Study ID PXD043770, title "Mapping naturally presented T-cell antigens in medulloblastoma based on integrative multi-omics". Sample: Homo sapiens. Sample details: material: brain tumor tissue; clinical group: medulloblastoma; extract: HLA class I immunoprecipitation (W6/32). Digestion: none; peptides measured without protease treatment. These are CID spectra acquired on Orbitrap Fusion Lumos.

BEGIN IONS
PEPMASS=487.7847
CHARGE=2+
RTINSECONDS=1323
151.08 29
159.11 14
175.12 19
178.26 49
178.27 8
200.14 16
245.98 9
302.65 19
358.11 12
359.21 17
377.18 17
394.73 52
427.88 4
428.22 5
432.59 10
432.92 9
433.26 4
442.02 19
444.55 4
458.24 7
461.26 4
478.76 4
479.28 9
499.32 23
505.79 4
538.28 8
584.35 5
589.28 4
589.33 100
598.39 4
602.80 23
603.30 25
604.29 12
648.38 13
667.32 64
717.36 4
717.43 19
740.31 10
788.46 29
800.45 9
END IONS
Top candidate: SVAKIVSDR 0.99
Modifications: none; Formula: C41H75N13O14; Monoisotopic mass: 973.5556 Da; Precursor error: -0.8 ppm; Bond coverage: 6 of 8; Protein's organism: Homo sapiens; Stretches of unproven order: S1-V2, S7-D8
Matched peaks: 159.11 (a(2)); 175.12 (y(1)); 200.14 (internal-AK); 359.21 (y(6)++); 377.18 (y(3)); 394.73 (y(7)++); 458.24 (y(4)-H2O); 479.28 (p-NH3++); 499.32 (b(5)); 589.33 (y(5)); 598.39 (b(6)); 717.43 (y(6)); 788.46 (y(7)); 800.45 (b(8))